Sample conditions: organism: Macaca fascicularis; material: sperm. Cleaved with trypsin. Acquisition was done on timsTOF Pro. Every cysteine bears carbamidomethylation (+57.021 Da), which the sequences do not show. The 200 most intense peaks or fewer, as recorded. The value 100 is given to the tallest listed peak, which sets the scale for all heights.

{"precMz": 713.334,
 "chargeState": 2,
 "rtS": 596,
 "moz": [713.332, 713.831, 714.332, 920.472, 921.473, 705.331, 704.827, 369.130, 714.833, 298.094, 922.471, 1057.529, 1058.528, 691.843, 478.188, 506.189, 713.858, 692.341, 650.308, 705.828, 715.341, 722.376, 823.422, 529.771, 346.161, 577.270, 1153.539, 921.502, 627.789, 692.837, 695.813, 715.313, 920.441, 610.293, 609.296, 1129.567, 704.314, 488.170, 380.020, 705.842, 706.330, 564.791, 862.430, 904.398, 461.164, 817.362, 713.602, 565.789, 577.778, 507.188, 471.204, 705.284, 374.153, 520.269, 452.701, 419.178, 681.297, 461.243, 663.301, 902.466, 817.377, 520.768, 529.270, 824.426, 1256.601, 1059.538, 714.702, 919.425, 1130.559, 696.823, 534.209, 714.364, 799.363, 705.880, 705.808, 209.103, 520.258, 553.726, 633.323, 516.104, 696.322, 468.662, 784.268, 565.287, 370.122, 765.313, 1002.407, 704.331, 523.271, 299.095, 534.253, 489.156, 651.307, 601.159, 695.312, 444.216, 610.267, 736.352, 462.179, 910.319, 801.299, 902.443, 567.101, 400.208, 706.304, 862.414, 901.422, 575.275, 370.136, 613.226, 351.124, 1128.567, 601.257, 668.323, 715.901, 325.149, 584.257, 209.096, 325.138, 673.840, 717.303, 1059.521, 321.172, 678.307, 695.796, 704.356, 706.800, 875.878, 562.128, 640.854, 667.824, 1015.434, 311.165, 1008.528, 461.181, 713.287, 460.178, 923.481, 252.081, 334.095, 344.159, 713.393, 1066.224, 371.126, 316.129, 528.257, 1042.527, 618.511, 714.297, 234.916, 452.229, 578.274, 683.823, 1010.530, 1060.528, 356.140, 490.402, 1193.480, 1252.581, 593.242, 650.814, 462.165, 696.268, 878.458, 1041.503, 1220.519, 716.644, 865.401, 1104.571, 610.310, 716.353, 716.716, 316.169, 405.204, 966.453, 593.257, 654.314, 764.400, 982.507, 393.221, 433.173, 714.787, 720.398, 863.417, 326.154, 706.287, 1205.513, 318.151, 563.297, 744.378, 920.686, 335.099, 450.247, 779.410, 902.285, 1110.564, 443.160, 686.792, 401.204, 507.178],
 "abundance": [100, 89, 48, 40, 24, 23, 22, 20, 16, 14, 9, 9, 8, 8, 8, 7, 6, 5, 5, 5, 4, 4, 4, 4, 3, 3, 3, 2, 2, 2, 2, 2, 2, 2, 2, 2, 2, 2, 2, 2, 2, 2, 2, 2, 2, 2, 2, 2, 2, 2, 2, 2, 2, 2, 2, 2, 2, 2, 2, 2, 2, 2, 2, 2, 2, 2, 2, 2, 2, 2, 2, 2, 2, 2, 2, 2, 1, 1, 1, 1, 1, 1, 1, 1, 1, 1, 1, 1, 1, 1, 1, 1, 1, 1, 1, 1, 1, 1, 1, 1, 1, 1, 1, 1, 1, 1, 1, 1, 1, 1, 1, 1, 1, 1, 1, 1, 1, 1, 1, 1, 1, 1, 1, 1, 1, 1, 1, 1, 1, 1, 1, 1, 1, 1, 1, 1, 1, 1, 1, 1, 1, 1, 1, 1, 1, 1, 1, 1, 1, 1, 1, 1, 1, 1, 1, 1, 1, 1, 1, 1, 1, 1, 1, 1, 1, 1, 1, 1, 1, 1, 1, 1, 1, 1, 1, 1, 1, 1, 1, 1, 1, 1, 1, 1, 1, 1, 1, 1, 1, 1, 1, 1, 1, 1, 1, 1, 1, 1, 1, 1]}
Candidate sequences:
1. CHAHPTLSEAFR | very high
Molecular formula: C61H92N20O18S | Calculated monoisotopic mass: 1424.6619 Da | Intensity explained: 66% | Precursor neutral mass: 1424.653 Da | Peptide ends: one end was not made by the enzyme | Residues the ladder does not order: A10-R12
Annotation: 393.221 = y3 | 609.296 = y5 | 722.376 = y6 | 823.422 = y7 | 920.472 = y8 | 1057.529 = y9 | 529.270 = y9++ | 1128.567 = y10 | 564.791 = y10++ | 633.323 = y11++ | 298.094 = b2 | 369.130 = b3 | 506.189 = b4 | 817.377 = b7 | 904.398 = b8 | 452.701 = b8++ | 704.356 = y6-H2O | 902.466 = y8-H2O | 452.229 = y8-NH3++ | 520.269 = y9-H2O++ | 1110.564 = y10-H2O | 351.124 = b3-H2O | 488.170 = b4-H2O | 799.363 = b7-H2O | 1015.434 = b9-H2O | 704.331 = p-H2O++ | 704.827 = p-NH3++ | 713.332 = p++ | 209.103 = internal HA | 346.161 = internal HAH | 299.095 = b2 isotope | 370.136 = b3 isotope | 507.188 = b4 isotope | 520.768 = y9-H2O++ isotope | 705.331 = p-NH3++ isotope | 705.828 = p-NH3++ 2nd isotope | 713.831 = p++ isotope | 714.332 = p++ 2nd isotope | 824.426 = y7 isotope | 921.473 = y8 isotope | 922.471 = y8 2nd isotope | 923.481 = y8 3rd isotope | 1058.528 = y9 isotope | 1059.538 = y9 2nd isotope